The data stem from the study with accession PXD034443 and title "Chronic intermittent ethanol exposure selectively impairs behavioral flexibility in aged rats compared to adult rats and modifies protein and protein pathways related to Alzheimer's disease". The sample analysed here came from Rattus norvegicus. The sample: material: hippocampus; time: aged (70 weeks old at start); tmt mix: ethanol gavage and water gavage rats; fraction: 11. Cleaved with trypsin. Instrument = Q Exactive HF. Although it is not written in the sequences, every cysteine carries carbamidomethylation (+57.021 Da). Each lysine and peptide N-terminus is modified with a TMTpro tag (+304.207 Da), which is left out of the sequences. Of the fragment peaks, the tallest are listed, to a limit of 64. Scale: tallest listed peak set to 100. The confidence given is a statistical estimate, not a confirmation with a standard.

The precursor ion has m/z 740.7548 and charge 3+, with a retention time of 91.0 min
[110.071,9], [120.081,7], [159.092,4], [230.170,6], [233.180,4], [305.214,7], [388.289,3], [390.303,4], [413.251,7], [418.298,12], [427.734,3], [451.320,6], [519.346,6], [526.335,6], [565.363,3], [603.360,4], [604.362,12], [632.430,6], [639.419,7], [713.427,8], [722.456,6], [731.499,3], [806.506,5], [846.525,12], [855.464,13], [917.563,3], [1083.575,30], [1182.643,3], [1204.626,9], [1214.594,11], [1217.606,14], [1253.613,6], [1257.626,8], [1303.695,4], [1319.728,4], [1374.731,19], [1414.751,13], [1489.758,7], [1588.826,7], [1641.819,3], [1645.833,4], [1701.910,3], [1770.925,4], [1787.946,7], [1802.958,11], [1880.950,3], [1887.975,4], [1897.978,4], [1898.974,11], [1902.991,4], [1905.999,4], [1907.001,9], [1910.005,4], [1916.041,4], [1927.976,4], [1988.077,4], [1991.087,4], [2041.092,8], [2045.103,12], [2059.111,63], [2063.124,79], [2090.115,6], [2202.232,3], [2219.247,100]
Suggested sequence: LTIVDAVGFGDQINK, carrying a sodium ion in place of a proton (+21.982 Da) at an undetermined site
Match confidence: 90%
Protein's organism: Rattus norvegicus
Explained peaks:
  451.320 y1 +K
  565.363 y2 +N
  806.506 y4 +QI
  1204.626 y8
  1303.695 y9 +V
  1374.731 y10 +A
  1489.758 y11 +D
  1588.826 y12 +V
  1701.910 y13 +I
  1802.958 y14 +T
  418.298 b1 +L
  519.346 b2 +T
  632.430 b3 +I
  731.499 b4 +V
  846.525 b5 +D
  917.563 b6 +A
  1414.751 b11
  390.303 a1
  120.081 imm(F)
  305.214 cleaved tag